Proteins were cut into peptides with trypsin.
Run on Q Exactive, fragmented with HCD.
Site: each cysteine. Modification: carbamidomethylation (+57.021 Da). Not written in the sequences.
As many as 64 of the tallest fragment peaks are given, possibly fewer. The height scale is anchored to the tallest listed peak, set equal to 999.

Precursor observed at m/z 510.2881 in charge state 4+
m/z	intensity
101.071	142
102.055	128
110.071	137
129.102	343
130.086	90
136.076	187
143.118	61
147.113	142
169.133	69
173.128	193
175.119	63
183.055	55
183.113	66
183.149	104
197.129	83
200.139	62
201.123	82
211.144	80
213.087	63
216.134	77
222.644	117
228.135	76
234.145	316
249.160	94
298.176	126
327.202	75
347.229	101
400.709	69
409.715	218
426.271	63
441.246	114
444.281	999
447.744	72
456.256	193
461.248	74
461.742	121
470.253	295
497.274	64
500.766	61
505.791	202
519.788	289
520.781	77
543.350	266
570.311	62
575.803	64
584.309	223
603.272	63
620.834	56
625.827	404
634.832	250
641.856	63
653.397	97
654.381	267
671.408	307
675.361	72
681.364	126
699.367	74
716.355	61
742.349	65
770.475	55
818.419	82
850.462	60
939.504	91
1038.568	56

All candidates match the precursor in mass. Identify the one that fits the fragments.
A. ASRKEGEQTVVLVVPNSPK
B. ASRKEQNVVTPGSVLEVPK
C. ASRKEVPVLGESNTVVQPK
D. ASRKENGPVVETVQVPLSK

Which one? D, ASRKENGPVVETVQVPLSK. Ion types: b and y; matched: 1 for A, 1 for B, 2 for C and 14 for D.

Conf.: high
Fragment ions:
147.113 → y1
234.145 → y2
347.229 → y3
444.281 → y4
222.644 → y4²⁺
543.350 → y5
671.408 → y6
770.475 → y7
939.504 → b9
470.253 → b9²⁺
1038.568 → b10
519.788 → b10²⁺
584.309 → b11²⁺
634.832 → b12²⁺
129.102 → y1-H2O
130.086 → y1-NH3
216.134 → y2-H2O
426.271 → y4-H2O
653.397 → y6-H2O
654.381 → y6-NH3
327.202 → y6-H2O²⁺
461.248 → b9-H2O²⁺
461.742 → b9-NH3²⁺
625.827 → b12-H2O²⁺
675.361 → b13-H2O²⁺
169.133 → int PV-CO
173.128 → int TV-CO
183.113 → int TV-H2O
183.149 → int PL-CO
197.129 → int PV
200.139 → int VQ-CO
201.123 → int TV
211.144 → int PL
228.135 → int VQ
298.176 → int PLS
101.071 → imm. Q
102.055 → imm. E